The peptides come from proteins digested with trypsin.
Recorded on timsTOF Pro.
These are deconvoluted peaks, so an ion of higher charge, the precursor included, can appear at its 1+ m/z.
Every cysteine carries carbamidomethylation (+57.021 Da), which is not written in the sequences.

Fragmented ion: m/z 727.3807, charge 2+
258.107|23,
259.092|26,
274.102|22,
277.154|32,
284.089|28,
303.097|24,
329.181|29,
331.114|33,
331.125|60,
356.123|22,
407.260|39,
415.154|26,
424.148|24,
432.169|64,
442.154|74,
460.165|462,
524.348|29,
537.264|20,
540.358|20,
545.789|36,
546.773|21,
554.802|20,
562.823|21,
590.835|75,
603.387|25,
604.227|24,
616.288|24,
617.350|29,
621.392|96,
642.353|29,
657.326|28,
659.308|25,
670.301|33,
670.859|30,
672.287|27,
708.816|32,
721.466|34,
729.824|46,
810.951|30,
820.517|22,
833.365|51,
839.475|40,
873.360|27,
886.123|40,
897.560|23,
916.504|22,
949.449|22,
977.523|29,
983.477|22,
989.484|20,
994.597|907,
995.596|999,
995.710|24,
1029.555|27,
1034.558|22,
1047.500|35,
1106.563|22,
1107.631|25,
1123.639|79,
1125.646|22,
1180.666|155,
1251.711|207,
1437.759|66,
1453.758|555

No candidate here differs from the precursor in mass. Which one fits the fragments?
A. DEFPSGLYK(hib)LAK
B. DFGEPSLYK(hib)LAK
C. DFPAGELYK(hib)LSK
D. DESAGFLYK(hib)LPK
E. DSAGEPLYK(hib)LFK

Option E: DSAGEPLYK(hib)LFK. Count of matched b and y ions: 0 for A, 0 for B, 0 for C, 2 for D and 14 for E.

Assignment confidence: probable
Interpreted peaks:
258.107: int. AGE
274.102: b3
277.154: y2-NH3
331.125: b4
407.260: y3
442.154: b5-H2O
460.165: b5
590.835: y9++
603.387: y4-H2O
617.350: y10-H2O++
621.392: y4
670.301: b7
833.365: b8
897.560: y6
994.597: y7
995.596: y7 isotope
1047.500: b9
1123.639: y8
1180.666: y9
1251.711: y10
1453.758: prec